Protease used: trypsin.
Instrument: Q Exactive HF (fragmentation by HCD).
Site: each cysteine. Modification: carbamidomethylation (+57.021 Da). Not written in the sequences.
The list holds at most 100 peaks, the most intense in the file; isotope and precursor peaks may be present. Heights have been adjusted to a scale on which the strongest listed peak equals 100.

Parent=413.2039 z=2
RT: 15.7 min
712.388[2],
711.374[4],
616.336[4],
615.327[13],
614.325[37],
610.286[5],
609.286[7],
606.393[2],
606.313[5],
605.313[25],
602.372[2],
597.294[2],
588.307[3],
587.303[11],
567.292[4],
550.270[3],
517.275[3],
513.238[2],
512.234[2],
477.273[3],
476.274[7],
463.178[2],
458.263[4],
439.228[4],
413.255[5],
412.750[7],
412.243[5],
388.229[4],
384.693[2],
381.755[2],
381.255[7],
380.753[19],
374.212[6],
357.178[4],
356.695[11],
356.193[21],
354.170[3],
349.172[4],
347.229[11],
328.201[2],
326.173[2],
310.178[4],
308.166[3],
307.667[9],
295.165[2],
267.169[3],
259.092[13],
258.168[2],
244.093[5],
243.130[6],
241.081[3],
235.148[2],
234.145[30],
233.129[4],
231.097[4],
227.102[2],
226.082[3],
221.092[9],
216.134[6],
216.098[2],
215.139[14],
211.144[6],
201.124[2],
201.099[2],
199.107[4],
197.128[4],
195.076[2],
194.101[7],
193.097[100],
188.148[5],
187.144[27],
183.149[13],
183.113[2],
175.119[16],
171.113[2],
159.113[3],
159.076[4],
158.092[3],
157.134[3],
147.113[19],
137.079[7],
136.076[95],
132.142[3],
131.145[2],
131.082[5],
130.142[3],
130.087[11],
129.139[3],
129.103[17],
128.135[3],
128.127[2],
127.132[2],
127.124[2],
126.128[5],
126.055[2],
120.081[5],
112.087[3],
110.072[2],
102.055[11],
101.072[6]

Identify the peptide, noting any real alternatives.
GYEELSK
Probability: 99%
Lower-ranked matches: none close

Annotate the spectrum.
102.055 -> imm. E, 129.103 -> y1-H2O, 130.087 -> y1-NH3, 136.076 -> imm. Y, 137.079 -> imm. Y isotope, 147.113 -> y1, 183.113 -> internal LS-H2O, 193.097 -> a2, 194.101 -> a2 isotope, 201.124 -> internal LS, 216.134 -> y2-H2O, 221.092 -> b2, 231.097 -> internal EE-CO, 234.145 -> y2, 235.148 -> y2 isotope, 241.081 -> internal EE-H2O, 259.092 -> internal EE, 347.229 -> y3, 384.693 -> y6++, 458.263 -> y4-H2O, 476.274 -> y4, 477.273 -> y4 isotope, 587.303 -> y5-H2O, 588.307 -> y5-H2O isotope, 605.313 -> y5, 606.313 -> y5 isotope

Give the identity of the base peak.
What appears at m/z 193.097 is a2, namely the first 2 residues (GY), charge 1+, minus CO.

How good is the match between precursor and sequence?
The theoretical m/z is 413.2031, which gives an error of +2.0 ppm.

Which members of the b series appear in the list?
b2.

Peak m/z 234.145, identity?
m/z 234.145 = y2; the last 2 residues (SK), charge 1+.